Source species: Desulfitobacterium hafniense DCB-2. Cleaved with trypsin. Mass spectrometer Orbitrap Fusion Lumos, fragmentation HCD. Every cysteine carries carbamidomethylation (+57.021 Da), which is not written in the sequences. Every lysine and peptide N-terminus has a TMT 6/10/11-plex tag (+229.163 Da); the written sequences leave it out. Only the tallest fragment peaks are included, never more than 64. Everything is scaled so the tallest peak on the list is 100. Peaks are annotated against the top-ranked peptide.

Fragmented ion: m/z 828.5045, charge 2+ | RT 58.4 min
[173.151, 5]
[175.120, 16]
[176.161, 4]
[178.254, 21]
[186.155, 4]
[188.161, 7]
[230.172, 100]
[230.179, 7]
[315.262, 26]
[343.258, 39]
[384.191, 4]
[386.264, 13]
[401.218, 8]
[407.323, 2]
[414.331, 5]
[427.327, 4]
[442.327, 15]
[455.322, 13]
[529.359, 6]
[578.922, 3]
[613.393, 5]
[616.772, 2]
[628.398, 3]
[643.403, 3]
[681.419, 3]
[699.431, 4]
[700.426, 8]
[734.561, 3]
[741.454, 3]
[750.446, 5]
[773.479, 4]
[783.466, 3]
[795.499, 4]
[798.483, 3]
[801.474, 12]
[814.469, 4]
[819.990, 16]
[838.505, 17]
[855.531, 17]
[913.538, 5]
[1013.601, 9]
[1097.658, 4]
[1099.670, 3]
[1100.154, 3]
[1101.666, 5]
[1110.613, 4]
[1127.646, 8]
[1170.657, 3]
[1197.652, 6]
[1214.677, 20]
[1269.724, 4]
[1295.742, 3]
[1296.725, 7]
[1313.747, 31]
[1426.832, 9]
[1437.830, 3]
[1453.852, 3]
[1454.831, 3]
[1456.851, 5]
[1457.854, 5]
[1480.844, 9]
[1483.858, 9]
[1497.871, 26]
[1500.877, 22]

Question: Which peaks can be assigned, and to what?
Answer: 175.120 -> y1 | 230.172 -> cleaved tag | 315.262 -> a1 | 343.258 -> b1 | 384.191 -> y3-NH3 | 401.218 -> y3 | 414.331 -> a2 | 427.327 -> internal PK-CO | 442.327 -> b2 | 455.322 -> internal PK | 529.359 -> b3 | 613.393 -> internal GTPK | 628.398 -> b8^2 | 643.403 -> b4 | 681.419 -> internal PKPE | 700.426 -> b5 | 773.479 -> a6 | 783.466 -> b6-H2O | 801.474 -> b6 | 819.990 -> prec-NH3^2 | 838.505 -> y5-NH3 | 855.531 -> y5 | 1013.601 -> y7 | 1110.613 -> y8-NH3 | 1127.646 -> y8 | 1197.652 -> y9-NH3 | 1214.677 -> y9 | 1295.742 -> y10-H2O | 1296.725 -> y10-NH3 | 1313.747 -> y10

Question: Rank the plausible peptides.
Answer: IVSNGTPKPER
ID confidence: 99%

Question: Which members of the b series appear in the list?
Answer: b1, b2, b3, b4, b5, b6 and b8.